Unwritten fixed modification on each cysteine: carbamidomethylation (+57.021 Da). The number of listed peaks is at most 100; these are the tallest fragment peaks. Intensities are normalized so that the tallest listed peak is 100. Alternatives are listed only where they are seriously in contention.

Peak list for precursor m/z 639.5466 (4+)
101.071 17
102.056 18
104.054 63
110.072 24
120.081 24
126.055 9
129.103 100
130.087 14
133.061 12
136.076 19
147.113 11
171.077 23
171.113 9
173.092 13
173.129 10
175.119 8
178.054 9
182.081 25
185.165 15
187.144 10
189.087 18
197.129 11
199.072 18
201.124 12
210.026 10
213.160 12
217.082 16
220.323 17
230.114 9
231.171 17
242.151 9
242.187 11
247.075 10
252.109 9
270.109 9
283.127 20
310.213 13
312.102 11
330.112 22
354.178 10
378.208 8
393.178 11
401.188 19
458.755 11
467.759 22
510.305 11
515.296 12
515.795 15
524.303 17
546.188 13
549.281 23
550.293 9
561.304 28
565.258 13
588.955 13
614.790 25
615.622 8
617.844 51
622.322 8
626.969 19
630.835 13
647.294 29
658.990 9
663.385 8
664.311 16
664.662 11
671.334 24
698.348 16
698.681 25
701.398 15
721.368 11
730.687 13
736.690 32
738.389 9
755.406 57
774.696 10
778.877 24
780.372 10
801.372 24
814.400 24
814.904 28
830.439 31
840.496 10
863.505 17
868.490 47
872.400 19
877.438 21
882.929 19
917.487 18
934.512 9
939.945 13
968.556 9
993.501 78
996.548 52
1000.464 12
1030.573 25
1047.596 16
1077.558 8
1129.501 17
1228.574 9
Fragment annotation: 129.103 is y1-H2O; 104.054 is imm(M); 736.690 is y19(3+); 814.904 is y14(2+) M+1; 698.681 is y18(3+) M+1; 614.790 is y10(2+); 110.072 is imm(H); 778.877 is y13(2+); 671.334 is y11(2+); 814.400 is y14(2+); 801.372 is y6; 549.281 is y4; 330.112 is b3-H2O; 882.929 is y15(2+); 401.188 is y6(2+); 626.969 is y16(3+); 872.400 is y7; 102.056 is a1; 199.072 is b2-H2O; 189.087 is a2; 101.071 is imm(Q); 1129.501 is y9; 664.311 is y5; 698.348 is y18(3+); 217.082 is b2; 130.087 is y1-NH3; 588.955 is y15(3+); 939.945 is y16(2+); 546.188 is b5-H2O; 565.258 is y9(2+); 1000.464 is y8; 147.113 is y1; 664.662 is y17(3+); 780.372 is y20(3+); 1228.574 is y10
Putative peptide: ESMDTINHASQLVEQAHDMRDK, 99%
Modified residues: none; Molecular formula: C103H167N33O39S2; Precursor error: +1.3 ppm; Intensity explained: 41%; Bonds covered: 17 of 21; Protein match: Laminin subunit alpha-4 (LAMA4, Q16363); Protein positions: 373-394; Precursor neutral mass: 2554.157 Da

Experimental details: The sample is from Homo sapiens. Protease used: trypsin. Instrument = Q Exactive.